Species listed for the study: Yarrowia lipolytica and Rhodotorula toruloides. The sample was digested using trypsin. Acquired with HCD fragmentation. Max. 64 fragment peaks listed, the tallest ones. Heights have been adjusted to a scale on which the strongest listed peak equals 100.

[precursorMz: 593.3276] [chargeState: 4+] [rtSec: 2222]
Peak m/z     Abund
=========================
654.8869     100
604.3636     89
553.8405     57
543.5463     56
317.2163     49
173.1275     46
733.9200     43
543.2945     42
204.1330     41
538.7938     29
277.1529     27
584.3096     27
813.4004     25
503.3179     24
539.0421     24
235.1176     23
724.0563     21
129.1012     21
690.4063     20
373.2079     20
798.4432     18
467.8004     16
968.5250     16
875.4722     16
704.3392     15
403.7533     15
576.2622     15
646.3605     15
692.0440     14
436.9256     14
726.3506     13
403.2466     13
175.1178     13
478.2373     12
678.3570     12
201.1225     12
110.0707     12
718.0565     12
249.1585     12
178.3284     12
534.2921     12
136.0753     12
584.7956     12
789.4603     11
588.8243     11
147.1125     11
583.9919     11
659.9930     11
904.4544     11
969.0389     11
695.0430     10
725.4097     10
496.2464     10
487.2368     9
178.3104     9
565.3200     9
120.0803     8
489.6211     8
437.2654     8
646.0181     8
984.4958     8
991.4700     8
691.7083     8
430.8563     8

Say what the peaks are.
175.1178 y1 +R | 403.7533 y7(2+) | 467.8004 y8(2+) +K | 503.3179 y9(2+) +A | 553.8405 y10(2+) +T | 604.3636 y11(2+) +T | 403.2466 y11(3+) | 654.8869 y12(2+) +T | 436.9256 y12(3+) | 690.4063 y13(2+) +A | 733.9200 y14(2+) +S | 489.6211 y14(3+) | 798.4432 y15(2+) +E | 875.4722 y17(2+) +GP | 583.9919 y17(3+) | 968.5250 y19(2+) +SV | 646.0181 y19(3+) | 691.7083 y20(3+) +H | 724.0563 y21(3+) +P | 543.2945 y21(4+) | 201.1225 b2 +SL | 678.3570 b7 | 904.4544 b9 +PE | 991.4700 b10 +S | 496.2464 b10(2+) | 695.0430 b21(3+) | 789.4603 y7-NH3 | 725.4097 y14-NH3(2+) | 487.2368 b10-H2O(2+) | 173.1275 a2 | 588.8243 parent-H2O(4+) | 235.1176 internal PH | 478.2373 internal PHSVG | 110.0707 H immonium | 543.5463 y21(4+)+i | 692.0440 y20(3+)+i

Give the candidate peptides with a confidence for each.
SLPHSVGPESATTTAKPPRAPLR
Confidence: 0.99
Alternatives: nothing close